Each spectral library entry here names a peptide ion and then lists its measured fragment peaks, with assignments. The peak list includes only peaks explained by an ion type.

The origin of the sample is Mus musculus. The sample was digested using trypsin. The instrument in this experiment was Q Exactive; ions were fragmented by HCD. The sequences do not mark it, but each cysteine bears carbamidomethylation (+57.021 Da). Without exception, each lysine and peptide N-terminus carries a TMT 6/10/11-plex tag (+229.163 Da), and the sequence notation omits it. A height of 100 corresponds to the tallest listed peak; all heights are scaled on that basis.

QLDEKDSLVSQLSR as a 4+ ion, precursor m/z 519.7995
590.326 <100> = y5
536.825 <69> = b5++
230.171 <64> = intact tag
586.341 <56> = b3
358.229 <52> = b1
375.235 <46> = y3
175.119 <38> = y1
216.098 <31> = int SQ
262.151 <27> = y2
594.338 <25> = b6++
471.314 <24> = b2
503.294 <22> = y4
685.890 <19> = b8-NH3++
694.396 <17> = b8++
486.267 <16> = y4-NH3
689.394 <14> = y6
173.129 <14> = int SL-CO
685.389 <13> = b8-H2O++
245.125 <13> = y2-NH3
158.093 <12> = y1-NH3
715.382 <12> = b4
330.235 <11> = a1
572.316 <9> = y5-H2O
102.056 <8> = immonium E
243.146 <8> = y4-H2O++
473.293 <7> = int KD
358.209 <7> = y3-NH3
602.336 <7> = int DEK
527.820 <6> = b5-H2O++
485.284 <6> = y4-H2O
628.849 <6> = b7-H2O++
573.297 <6> = y5-NH3
112.087 <6> = immonium R-NH3
585.335 <5> = b6-H2O++
101.072 <5> = immonium Q
357.225 <5> = y3-H2O
201.124 <5> = int SL
443.319 <5> = a2
487.309 <5> = int EK
329.183 <4> = int SQL
Estimated probability: 99%

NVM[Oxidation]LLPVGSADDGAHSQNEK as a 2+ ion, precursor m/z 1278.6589
344.214 <100> = b1
526.320 <93> = b3-CH4SO
230.171 <85> = intact tag
639.403 <85> = b4-CH4SO
443.282 <76> = b2
752.487 <58> = b5-CH4SO
415.287 <44> = a2
590.317 <42> = b3
703.402 <35> = b4
376.276 <32> = y1
316.218 <30> = a1
971.510 <30> = y6
1099.571 <26> = y8
816.484 <24> = b5
834.453 <21> = y5
675.408 <13> = a4
619.361 <13> = y3
1741.829 <13> = y15 isotope
1740.830 <10> = y15
110.072 <9> = immonium H
1214.607 <8> = y9
870.924 <8> = y15++
788.493 <8> = a5
505.321 <6> = y2
Estimated probability: 99%

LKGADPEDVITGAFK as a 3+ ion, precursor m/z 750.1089
472.302 <100> = b5++
642.863 <42> = b8++
230.170 <19> = intact tag
752.449 <17> = y5
651.402 <14> = y4
376.275 <13> = y1
523.344 <13> = y2
943.596 <8> = b5
692.899 <7> = b9++ isotope
692.397 <6> = b9++
865.534 <6> = y6
594.381 <5> = y3
414.788 <5> = b4++
342.129 <4> = int DPE
343.254 <3> = b1
1305.726 <3> = y10
585.350 <3> = b7++
601.351 <3> = int KGAD
315.259 <2> = a1
964.602 <2> = y7
159.076 <2> = int TG
379.270 <2> = b3++
350.760 <2> = b2++
441.198 <1> = int PEDV
1284.717 <1> = b8
633.859 <1> = b8-H2O++
700.513 <1> = b2
227.102 <1> = int PE
Estimated probability: 99%